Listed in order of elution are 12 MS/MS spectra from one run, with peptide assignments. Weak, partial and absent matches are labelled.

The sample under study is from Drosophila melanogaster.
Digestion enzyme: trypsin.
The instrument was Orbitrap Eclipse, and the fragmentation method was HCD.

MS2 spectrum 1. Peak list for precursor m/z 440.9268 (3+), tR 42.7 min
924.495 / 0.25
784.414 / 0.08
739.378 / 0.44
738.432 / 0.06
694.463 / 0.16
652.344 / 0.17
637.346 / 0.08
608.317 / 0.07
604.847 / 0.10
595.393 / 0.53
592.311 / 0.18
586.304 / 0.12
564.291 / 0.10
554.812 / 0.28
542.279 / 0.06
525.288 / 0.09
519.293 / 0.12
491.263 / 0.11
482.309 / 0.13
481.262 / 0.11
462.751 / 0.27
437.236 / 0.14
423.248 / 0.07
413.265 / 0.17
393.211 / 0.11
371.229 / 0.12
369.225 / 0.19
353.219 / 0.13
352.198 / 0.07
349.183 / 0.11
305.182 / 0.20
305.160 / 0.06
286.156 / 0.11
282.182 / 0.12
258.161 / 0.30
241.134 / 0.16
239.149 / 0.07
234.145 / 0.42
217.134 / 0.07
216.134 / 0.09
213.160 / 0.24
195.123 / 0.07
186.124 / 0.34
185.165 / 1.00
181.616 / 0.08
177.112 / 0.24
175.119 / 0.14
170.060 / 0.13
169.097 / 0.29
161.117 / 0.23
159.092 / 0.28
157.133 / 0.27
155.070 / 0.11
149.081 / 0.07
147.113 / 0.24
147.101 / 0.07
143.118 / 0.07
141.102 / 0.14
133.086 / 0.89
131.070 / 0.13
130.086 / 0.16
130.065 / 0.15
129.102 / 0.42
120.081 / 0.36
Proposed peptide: LVALK(cam)FTWASK
Confidence: good, 90%
Could also be: nothing close
Modifications: carbamidomethylation on K5 | Elemental formula: C64H101N15O15 | Source protein: Nucleoside diphosphate kinase (awd, P08879)
Labelled peaks: 147.113 -> y1; 234.145 -> y2; 305.182 -> y3; 491.263 -> y4; 592.311 -> y5; 739.378 -> y6; 924.495 -> y7; 462.751 -> y7^2; 519.293 -> y8^2; 554.812 -> y9^2; 213.160 -> b2; 129.102 -> y1-H2O; 130.086 -> y1-NH3; 216.134 -> y2-H2O; 185.165 -> a2; 120.081 -> F immonium; 159.092 -> W immonium

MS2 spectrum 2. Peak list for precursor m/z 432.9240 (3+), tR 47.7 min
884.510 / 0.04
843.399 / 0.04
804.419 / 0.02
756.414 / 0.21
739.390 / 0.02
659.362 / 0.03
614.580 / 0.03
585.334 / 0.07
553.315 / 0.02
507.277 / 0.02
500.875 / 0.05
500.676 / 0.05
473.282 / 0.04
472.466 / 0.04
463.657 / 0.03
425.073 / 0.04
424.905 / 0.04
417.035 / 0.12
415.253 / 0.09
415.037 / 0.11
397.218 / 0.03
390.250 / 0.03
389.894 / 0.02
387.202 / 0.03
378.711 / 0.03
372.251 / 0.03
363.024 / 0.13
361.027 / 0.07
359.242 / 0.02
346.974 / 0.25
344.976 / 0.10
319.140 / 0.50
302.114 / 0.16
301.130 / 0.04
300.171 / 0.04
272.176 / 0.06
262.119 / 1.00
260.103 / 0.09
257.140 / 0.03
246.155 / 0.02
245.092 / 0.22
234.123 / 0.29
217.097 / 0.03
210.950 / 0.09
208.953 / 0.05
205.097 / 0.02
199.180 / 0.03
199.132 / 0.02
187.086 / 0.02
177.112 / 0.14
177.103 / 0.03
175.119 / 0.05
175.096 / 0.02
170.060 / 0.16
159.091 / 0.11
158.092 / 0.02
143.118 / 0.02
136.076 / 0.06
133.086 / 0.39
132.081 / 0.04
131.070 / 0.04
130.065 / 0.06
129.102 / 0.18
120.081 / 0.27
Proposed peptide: WIIKPWNLAR
Confidence: good, 90%
Could also be: nothing close
Modifications: none | Elemental formula: C64H97N17O12 | Source protein: LD38689p (TTLL12, Q7JVG6) | Peptide ends: one end was not made by the enzyme
Labelled peaks: 175.119 -> y1; 246.155 -> y2; 359.242 -> y3; 473.282 -> y4; 659.362 -> y5; 756.414 -> y6; 378.711 -> y6^2; 884.510 -> y7; 300.171 -> b2; 158.092 -> y1-NH3; 739.390 -> y6-NH3; 553.315 -> b9-NH3^2; 272.176 -> a2; 159.091 -> W immonium

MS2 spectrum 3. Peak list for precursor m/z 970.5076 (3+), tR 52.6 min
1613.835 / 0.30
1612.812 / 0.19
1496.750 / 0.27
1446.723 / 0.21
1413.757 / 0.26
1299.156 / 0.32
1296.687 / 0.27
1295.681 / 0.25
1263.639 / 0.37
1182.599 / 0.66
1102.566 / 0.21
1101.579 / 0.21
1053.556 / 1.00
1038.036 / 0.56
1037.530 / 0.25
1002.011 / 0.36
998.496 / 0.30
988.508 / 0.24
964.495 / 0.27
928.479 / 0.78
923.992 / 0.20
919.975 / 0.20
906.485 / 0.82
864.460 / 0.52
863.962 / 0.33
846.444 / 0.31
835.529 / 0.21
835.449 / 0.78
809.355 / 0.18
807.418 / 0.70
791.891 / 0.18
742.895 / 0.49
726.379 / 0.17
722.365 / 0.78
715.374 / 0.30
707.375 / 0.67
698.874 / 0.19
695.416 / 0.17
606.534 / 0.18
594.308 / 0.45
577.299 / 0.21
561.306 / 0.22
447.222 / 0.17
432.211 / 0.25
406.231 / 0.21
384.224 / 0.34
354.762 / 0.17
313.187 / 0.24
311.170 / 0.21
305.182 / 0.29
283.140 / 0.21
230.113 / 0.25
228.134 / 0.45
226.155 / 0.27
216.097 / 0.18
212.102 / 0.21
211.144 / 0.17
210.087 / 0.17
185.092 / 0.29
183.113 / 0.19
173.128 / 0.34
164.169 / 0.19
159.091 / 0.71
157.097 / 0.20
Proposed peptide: SPKALNVRVTTMDAELEFAIQSTTTGK as its M+1 isotope
Confidence: firm, 99%
Could also be: nothing close
Modifications: none | Elemental formula: C125H210N34O43S | Source protein: Moesin/ezrin/radixin homolog 1 (Moe, P46150)
Labelled peaks: 305.182 -> y3; 406.231 -> y4; 594.308 -> y6; 722.365 -> y7; 835.449 -> y8; 906.485 -> y9; 1053.556 -> y10; 1182.599 -> y11; 1295.681 -> y12; 185.092 -> b2; 313.187 -> b3; 157.097 -> b3^2; 384.224 -> b4; 1413.757 -> b13; 707.375 -> b13^2; 742.895 -> b14^2; 1613.835 -> b15; 807.418 -> b15^2; 863.962 -> b16^2; 928.479 -> b17^2; 1002.011 -> b18^2; 1037.530 -> b19^2; 698.874 -> b13-NH3^2; 919.975 -> b17-NH3^2; 964.495 -> prec-NH3^3; 216.097 -> int(QS); 226.155 -> int(PK); 228.134 -> int(LN); 864.460 -> b16^2+i; 1038.036 -> b19^2+i; 1296.687 -> y12+i

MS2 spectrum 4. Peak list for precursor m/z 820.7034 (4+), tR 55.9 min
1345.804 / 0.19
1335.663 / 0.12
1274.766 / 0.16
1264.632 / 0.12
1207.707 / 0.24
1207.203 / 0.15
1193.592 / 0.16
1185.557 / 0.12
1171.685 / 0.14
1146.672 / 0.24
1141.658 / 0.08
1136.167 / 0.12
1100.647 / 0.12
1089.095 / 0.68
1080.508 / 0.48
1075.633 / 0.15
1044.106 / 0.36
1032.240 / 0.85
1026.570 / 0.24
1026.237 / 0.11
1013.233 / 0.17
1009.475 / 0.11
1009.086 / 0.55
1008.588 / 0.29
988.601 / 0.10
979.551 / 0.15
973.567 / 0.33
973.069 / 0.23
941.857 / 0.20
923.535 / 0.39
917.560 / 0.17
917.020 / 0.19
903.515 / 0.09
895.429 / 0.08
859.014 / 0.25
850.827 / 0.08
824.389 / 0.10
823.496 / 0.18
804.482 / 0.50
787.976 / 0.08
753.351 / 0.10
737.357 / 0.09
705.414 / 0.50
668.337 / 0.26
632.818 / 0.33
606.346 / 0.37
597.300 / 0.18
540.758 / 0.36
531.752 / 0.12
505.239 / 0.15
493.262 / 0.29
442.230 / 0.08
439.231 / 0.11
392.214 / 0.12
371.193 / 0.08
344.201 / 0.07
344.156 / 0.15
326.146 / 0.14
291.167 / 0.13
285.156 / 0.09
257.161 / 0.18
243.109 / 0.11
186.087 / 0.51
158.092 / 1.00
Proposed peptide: (cam)-GAGTIDASHAAAIAAVEAATKAKASAIVVITTSGK
Confidence: speculative, 25%
Could also be: nothing close
Labelled peaks: 291.167 -> y3; 392.214 -> y4; 493.262 -> y5; 606.346 -> y6; 705.414 -> y7; 804.482 -> y8; 917.560 -> y9; 988.601 -> y10; 1075.633 -> y11; 1146.672 -> y12; 1274.766 -> y13; 1345.804 -> y14; 787.976 -> y16^2; 823.496 -> y17^2; 859.014 -> y18^2; 923.535 -> y19^2; 973.069 -> y20^2; 1008.588 -> y21^2; 1044.106 -> y22^2; 1100.647 -> y23^2; 1136.167 -> y24^2; 1171.685 -> y25^2; 1207.203 -> y26^2; 850.827 -> y27^3; 903.515 -> y29^3; 941.857 -> y30^3; 979.551 -> y31^3; 1013.233 -> y32^3; 1032.240 -> y33^3; 186.087 -> b2; 243.109 -> b3; 344.156 -> b4; 1009.475 -> b11; 505.239 -> b11^2; 1080.508 -> b12; 540.758 -> b12^2; 1193.592 -> b13; 597.300 -> b13^2; 1264.632 -> b14; 632.818 -> b14^2; 1335.663 -> b15; 668.337 -> b15^2; 326.146 -> b4-H2O; 439.231 -> b5-H2O; 531.752 -> b12-H2O^2; 158.092 -> a2; 371.193 -> int(AAVE); 973.567 -> y20^2+i; 1009.086 -> y21^2+i; 1207.707 -> y26^2+i

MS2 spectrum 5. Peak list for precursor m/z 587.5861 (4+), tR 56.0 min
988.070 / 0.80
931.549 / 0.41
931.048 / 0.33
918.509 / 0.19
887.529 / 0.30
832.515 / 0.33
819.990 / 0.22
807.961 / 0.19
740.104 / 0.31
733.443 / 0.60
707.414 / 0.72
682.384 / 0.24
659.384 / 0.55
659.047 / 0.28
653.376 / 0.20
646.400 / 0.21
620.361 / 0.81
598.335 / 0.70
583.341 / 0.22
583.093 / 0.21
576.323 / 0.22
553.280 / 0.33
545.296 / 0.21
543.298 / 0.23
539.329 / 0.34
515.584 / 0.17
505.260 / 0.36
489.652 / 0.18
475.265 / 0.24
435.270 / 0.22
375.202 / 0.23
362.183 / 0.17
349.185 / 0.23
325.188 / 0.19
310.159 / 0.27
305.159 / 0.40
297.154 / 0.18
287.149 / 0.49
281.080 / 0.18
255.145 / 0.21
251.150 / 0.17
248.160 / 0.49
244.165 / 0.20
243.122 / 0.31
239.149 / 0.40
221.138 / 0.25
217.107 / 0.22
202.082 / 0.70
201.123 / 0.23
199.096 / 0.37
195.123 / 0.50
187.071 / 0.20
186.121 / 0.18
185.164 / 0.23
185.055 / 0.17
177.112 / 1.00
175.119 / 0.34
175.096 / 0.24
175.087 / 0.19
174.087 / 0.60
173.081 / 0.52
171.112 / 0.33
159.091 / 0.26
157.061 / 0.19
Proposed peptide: NSGINSTIIRGIC(cam)KVIGTTITK as its M+1 isotope
Confidence: good, 90%
Could also be: nothing close
Modifications: carbamidomethylation on C13 | Elemental formula: C100H180N30O32S | Source protein: Lethal (3) 80Fj, isoform A (l(3)80Fj, Q7PLL6)
Labelled peaks: 248.160 -> y2; 620.361 -> y6; 733.443 -> y7; 832.515 -> y8; 887.529 -> y16^2; 931.048 -> y17^2; 988.070 -> y18^2; 659.047 -> y18^3; 202.082 -> b2; 576.323 -> b16^3; 185.055 -> b2-NH3; 174.087 -> a2; 659.384 -> y18^3+i; 931.549 -> y17^2+i

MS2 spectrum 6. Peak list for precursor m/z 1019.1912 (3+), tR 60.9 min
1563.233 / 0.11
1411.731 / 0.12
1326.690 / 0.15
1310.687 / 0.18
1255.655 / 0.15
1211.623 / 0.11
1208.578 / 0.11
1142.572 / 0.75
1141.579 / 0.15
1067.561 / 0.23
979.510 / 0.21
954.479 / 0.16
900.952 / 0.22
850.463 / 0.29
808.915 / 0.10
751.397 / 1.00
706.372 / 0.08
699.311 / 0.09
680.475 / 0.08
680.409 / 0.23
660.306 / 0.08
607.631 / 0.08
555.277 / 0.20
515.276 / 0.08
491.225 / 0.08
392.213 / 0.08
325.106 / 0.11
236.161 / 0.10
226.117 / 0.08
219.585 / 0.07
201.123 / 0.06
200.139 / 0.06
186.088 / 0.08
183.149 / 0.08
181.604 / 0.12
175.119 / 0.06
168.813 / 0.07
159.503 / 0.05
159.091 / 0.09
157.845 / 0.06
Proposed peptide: KGGPGGIIC(cam)NIGSVTGFNAIYQ(deam)VPVYSGTK
Confidence: good, 90%
Could also be: nothing close
Modifications: carbamidomethylation on C9 and deamidation on Q22 | Elemental formula: C137H215N35O42S
Labelled peaks: 392.213 -> y4; 555.277 -> y5; 751.397 -> y7; 850.463 -> y8; 979.510 -> y9; 1142.572 -> y10; 1255.655 -> y11; 1326.690 -> y12; 680.409 -> b8; 954.479 -> b10; 1067.561 -> b11; 1211.623 -> b13; 1310.687 -> b14; 1411.731 -> b15; 706.372 -> b15^2; 900.952 -> b19^2; 226.117 -> b3-NH3; 186.088 -> int(NA); 201.123 -> int(VT)

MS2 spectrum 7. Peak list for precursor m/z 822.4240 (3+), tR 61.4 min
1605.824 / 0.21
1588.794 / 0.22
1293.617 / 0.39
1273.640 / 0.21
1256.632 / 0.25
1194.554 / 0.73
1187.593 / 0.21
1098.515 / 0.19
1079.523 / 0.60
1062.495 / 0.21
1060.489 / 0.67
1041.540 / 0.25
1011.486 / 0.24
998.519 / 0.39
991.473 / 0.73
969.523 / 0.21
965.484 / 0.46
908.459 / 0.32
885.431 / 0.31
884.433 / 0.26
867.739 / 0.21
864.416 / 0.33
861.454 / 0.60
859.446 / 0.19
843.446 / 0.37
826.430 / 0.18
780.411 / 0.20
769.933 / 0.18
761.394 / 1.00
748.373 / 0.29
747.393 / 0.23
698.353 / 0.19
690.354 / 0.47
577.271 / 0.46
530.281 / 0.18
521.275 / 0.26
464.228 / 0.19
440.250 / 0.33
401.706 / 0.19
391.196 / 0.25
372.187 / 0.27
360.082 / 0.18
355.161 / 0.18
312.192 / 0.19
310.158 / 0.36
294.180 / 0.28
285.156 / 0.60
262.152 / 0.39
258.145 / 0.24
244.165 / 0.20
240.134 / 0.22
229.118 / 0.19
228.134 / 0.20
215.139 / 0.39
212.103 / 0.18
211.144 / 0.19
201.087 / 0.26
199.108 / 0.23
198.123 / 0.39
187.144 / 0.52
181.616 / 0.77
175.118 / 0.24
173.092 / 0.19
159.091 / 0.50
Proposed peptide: (cam)-INPQHTIPTLVDNGFALWESR
Confidence: tentative, 45%
Could also be: (cam)-LNPQHTIPTLVDNGFAIWESR (speculative, 15%); INPQH(cam)TIPTLVDNGFALWESR (speculative, 10%)
Labelled peaks for the first candidate: 175.118 -> y1; 262.152 -> y2; 391.196 -> y3; 577.271 -> y4; 690.354 -> y5; 761.394 -> y6; 908.459 -> y7; 965.484 -> y8; 1079.523 -> y9; 1194.554 -> y10; 1293.617 -> y11; 859.446 -> y15^2; 285.156 -> b2; 748.373 -> b6; 861.454 -> b7; 530.281 -> b9^2; 1062.495 -> y9-NH3; 843.446 -> b7-H2O; 1041.540 -> b9-H2O; 521.275 -> b9-H2O^2; 187.144 -> int(TI-CO); 199.108 -> int(PT); 211.144 -> int(IP); 212.103 -> int(NP); 215.139 -> int(TI); 294.180 -> int(TIP-H2O); 312.192 -> int(TIP); 159.091 -> W immonium

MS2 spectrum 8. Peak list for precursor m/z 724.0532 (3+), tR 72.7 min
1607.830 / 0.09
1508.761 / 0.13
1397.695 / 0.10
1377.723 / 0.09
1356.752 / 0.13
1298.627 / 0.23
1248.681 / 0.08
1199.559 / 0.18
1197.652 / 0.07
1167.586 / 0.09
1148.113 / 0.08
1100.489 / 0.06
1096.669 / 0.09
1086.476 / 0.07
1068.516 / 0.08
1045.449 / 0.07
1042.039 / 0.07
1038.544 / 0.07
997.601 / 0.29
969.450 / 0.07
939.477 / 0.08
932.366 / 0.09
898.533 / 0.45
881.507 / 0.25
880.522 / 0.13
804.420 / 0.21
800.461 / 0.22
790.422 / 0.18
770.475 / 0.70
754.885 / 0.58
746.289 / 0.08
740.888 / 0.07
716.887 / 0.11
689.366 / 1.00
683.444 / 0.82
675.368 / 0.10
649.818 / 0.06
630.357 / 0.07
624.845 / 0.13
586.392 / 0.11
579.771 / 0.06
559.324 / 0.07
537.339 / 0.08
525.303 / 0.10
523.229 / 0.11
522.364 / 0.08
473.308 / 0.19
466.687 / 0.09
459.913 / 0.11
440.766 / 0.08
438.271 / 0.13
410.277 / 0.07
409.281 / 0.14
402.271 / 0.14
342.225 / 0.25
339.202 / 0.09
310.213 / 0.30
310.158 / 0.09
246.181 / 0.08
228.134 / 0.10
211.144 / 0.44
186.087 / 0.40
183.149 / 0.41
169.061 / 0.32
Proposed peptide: none found

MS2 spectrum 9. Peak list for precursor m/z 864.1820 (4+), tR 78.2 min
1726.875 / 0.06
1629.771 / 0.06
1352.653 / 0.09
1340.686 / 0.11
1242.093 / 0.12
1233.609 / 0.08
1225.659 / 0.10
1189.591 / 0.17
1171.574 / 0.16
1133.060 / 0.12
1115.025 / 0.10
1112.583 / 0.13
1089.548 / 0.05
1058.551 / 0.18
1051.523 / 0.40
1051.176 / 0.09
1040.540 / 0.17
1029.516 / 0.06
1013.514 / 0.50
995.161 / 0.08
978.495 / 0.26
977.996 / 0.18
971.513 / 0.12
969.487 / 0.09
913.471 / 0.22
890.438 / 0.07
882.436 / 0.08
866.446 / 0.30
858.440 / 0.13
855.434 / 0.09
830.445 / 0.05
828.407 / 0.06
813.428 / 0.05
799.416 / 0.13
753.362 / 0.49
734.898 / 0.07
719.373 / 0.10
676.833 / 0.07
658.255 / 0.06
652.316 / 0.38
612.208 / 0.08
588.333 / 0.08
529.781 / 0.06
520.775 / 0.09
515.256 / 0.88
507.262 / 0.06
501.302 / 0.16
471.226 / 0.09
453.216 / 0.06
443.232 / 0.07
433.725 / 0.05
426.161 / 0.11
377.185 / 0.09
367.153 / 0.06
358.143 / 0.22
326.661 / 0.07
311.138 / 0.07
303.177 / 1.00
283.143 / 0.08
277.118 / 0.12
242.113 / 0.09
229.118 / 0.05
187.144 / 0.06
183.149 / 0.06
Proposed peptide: C(pyrocam)ITIKSTAISMYFEVEEKDLVFITHPDQR
Confidence: fair, 70%
Could also be: nothing close
Labelled peaks: 303.177 -> y2; 515.256 -> y4; 652.316 -> y5; 326.661 -> y5^2; 753.362 -> y6; 377.185 -> y6^2; 866.446 -> y7; 433.725 -> y7^2; 1013.514 -> y8; 507.262 -> y8^2; 1112.583 -> y9; 1225.659 -> y10; 1340.686 -> y11; 734.898 -> y12^2; 799.416 -> y13^2; 1726.875 -> y14; 913.471 -> y15^2; 977.996 -> y16^2; 1051.523 -> y17^2; 1133.060 -> y18^2; 1242.093 -> y20^2; 828.407 -> y20^3; 995.161 -> y25^3; 358.143 -> b3; 471.226 -> b4; 858.440 -> b8; 971.513 -> b9; 1058.551 -> b10; 529.781 -> b10^2; 1189.591 -> b11; 1352.653 -> b12; 676.833 -> b12^2; 1115.025 -> b19^2; 1171.574 -> b20^2; 1051.176 -> b27^3; 969.487 -> y16-NH3^2; 453.216 -> b4-H2O; 1040.540 -> b10-H2O; 520.775 -> b10-H2O^2; 443.232 -> a4; 830.445 -> a8; 229.118 -> int(EV); 277.118 -> int(FE); 283.143 -> int(YF-CO); 311.138 -> int(YF); 978.495 -> y16^2+i

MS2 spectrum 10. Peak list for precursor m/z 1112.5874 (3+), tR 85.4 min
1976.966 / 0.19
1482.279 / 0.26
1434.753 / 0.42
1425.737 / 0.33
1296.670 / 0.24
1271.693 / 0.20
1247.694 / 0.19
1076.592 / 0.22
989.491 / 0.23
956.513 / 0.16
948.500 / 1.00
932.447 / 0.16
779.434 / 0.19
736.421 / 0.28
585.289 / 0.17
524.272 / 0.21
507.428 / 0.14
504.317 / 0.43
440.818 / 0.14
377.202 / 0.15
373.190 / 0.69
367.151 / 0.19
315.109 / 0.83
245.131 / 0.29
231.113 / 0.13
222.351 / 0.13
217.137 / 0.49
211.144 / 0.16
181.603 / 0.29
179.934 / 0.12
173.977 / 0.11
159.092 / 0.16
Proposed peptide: MLQIEEEFVQRIC(cam)ADIIAVKPDLVFTEK as its M+1 isotope
Confidence: fair, 65%
Could also be: MLQIEEEFVQ(deam)RIC(cam)ADIIAVKPDLVFTEK (speculative, 25%)
Deamidation and a 13C precursor both add about 1 Da.
Source protein: T-complex protein 1 subunit gamma (CCT3, P48605)
Labelled peaks for the first candidate: 377.202 -> y3; 524.272 -> y4; 736.421 -> y6; 948.500 -> y8; 1076.592 -> y9; 245.131 -> b2; 373.190 -> b3; 217.137 -> a2

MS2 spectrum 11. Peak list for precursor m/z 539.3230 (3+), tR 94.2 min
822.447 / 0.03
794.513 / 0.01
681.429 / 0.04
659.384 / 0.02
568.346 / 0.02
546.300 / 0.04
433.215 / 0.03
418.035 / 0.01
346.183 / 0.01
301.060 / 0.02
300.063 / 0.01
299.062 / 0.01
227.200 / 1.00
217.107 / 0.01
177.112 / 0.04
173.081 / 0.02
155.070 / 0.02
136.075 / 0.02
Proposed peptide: (cam)-LLGLNLLYLLSGNR
Confidence: fair, 70%
Could also be: nothing close
Labelled peaks: 346.183 -> y3; 433.215 -> y4; 546.300 -> y5; 659.384 -> y6; 822.447 -> y7; 568.346 -> b5; 681.429 -> b6; 794.513 -> b7; 136.075 -> Y immonium

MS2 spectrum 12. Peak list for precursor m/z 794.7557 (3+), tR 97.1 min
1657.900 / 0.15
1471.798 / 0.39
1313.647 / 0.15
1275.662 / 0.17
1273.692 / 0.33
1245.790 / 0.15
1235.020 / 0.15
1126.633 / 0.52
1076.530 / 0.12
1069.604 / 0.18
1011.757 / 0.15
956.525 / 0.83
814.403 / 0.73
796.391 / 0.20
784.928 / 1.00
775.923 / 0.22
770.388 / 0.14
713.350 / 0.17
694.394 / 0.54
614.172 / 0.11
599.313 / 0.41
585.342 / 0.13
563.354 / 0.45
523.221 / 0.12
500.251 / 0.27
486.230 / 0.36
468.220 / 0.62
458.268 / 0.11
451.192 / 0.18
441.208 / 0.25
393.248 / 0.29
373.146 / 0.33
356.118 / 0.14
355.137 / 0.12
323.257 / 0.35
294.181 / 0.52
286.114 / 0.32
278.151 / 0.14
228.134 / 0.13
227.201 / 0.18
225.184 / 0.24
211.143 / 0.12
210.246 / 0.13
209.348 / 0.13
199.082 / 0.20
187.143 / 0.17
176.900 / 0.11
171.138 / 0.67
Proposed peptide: (cam)-NNSLLNTPPTFGIYVMGLVFK
Confidence: fair, 75%
Could also be: nothing close
Labelled peaks: 294.181 -> y2; 393.248 -> y3; 563.354 -> y5; 694.394 -> y6; 956.525 -> y8; 1069.604 -> y9; 1126.633 -> y10; 1273.692 -> y11; 1471.798 -> y13; 784.928 -> y14^2; 286.114 -> b2; 373.146 -> b3; 486.230 -> b4; 599.313 -> b5; 713.350 -> b6; 814.403 -> b7; 1313.647 -> b12; 775.923 -> y14-H2O^2; 355.137 -> b3-H2O; 356.118 -> b3-NH3; 468.220 -> b4-H2O; 796.391 -> b7-H2O; 228.134 -> int(LN); 500.251 -> int(PPTFG)